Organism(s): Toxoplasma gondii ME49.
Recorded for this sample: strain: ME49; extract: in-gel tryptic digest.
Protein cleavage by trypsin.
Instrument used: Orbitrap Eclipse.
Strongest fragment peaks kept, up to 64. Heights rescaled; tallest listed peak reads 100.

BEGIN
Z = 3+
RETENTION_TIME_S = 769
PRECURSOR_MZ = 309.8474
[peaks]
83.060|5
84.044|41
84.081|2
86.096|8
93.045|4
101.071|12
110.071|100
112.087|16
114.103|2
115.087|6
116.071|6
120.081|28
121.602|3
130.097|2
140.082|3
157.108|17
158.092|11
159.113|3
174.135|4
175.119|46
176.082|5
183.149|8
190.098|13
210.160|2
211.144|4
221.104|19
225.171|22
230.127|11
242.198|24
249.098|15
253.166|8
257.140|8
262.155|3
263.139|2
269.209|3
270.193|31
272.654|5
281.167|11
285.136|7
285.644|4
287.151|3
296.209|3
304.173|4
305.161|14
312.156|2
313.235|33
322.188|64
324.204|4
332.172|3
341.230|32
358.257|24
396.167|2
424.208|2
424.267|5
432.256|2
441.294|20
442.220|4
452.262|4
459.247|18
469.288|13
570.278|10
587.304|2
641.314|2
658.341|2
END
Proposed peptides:
  RLAQHFR: 99%
Mods: none | Precursor error: +0.5 ppm | Backbone bonds with an ion: 5 of 6 | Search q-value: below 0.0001
Annotated peaks:
84.044	Imm-Q-NH3
86.096	Imm-L/I
101.071	Imm-Q
110.071	Imm-H
112.087	Imm-R-NH3
120.081	Imm-F
157.108	y1-H2O
158.092	y1-NH3
175.119	y1
230.127	y3++
242.198	a2
253.166	b2-NH3
257.140	int(HF-CO)
270.193	b2
285.136	int(HF)
285.644	y4-NH3++
304.173	precursor-NH3+++
305.161	y2-NH3
313.235	a3
322.188	y2
324.204	b3-NH3
341.230	b3
441.294	a4
442.220	y3-NH3
452.262	b4-NH3
459.247	y3
469.288	b4
570.278	y4-NH3
587.304	y4
641.314	y5-NH3
658.341	y5